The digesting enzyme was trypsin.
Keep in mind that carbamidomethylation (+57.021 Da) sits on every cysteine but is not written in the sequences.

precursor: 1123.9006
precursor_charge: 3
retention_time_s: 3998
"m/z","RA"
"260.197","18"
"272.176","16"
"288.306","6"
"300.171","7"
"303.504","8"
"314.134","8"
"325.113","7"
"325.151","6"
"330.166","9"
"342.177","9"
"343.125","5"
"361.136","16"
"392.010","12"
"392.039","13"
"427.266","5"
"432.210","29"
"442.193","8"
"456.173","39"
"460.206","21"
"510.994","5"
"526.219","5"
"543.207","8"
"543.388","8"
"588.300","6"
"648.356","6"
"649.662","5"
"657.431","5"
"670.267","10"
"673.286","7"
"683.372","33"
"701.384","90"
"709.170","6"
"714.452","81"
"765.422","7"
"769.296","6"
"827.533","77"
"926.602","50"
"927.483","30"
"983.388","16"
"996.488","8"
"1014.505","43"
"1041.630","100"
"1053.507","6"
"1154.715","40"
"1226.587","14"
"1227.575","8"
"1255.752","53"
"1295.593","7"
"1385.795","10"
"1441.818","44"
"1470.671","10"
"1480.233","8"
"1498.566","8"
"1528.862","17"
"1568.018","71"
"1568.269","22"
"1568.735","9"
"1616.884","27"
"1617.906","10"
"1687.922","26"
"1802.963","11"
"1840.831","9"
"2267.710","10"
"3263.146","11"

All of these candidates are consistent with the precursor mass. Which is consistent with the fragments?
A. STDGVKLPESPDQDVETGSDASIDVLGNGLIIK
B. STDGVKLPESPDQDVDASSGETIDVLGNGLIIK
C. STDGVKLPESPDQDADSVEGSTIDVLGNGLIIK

STDGVKLPESPDQDVDASSGETIDVLGNGLIIK, labeled B.

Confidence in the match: firm, 99%
Interpreted peaks: 260.197 [y2+], 314.134 [int. PES], 330.166 [int. TID], 342.177 [int. LGNG], 343.125 [b4-H2O+], 361.136 [b4+], 432.210 [a5+], 442.193 [b5-H2O+], 456.173 [int. PDQD], 460.206 [b5+], 543.388 [y5+], 588.300 [b6+], 657.431 [y6+], 670.267 [int. PDQDVD], 683.372 [b7-H2O+], 701.384 [b7+], 714.452 [y7+], 827.533 [y8+], 926.602 [y9+], 927.483 [b9+], 996.488 [b10-H2O+], 1014.505 [b10+], 1041.630 [y10+], 1154.715 [y11+], 1226.587 [b12+], 1255.752 [y12+], 1441.818 [y14+], 1528.862 [y15+], 1568.735 [b15+]